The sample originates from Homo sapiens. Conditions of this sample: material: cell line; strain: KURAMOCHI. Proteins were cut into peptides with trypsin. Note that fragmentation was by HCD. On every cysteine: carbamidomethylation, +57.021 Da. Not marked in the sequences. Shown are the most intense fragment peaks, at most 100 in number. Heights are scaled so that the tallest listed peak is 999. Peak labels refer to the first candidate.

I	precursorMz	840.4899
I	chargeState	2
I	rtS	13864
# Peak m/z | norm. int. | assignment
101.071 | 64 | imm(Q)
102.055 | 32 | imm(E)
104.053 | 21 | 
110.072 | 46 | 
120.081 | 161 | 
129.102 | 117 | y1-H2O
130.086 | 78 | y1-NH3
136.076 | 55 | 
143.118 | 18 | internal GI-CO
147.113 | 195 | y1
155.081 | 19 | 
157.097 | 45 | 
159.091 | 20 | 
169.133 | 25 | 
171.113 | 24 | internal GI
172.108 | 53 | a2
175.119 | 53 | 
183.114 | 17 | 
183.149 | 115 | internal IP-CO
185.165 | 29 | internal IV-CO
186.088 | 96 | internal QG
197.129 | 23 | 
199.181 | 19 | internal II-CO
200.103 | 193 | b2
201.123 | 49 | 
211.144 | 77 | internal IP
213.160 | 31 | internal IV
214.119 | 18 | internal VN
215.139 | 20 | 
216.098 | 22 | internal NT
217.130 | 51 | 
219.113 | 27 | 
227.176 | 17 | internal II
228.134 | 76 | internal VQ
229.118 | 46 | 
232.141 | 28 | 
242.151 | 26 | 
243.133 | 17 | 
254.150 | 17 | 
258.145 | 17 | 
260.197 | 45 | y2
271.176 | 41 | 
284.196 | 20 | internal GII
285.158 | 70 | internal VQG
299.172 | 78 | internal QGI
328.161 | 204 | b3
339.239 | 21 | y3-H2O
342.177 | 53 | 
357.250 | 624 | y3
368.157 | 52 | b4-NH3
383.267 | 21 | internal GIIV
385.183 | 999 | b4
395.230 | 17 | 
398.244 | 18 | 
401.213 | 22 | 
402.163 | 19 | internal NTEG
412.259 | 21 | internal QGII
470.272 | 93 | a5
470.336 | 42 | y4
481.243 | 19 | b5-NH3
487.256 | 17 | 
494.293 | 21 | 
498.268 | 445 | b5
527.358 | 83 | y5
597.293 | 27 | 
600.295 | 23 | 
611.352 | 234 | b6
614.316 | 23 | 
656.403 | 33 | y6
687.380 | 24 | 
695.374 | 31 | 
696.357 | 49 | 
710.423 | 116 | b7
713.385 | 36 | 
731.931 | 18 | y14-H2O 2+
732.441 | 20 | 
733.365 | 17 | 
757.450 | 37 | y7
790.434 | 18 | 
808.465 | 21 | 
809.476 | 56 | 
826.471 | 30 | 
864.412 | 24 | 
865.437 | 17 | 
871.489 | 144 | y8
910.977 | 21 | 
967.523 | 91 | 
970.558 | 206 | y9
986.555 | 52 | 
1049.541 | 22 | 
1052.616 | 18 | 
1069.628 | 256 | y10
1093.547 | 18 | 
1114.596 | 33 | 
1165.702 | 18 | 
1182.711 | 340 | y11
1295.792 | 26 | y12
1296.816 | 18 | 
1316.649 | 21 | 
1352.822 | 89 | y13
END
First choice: [Carbamyl]-GVQGIIVVNTEGIPIK (prob. 99%)
Theoretical neutral mass: 1678.9618 Da
Share of listed intensity explained: 77%
Cleavages seen: 14 of 15
Source protein: Dynein light chain roadblock-type 1 (DYNLRB1, Q9NP97)
Residues: 16-31
Precursor neutral mass: 1678.965 Da
Stretches of unproven order: G1-V2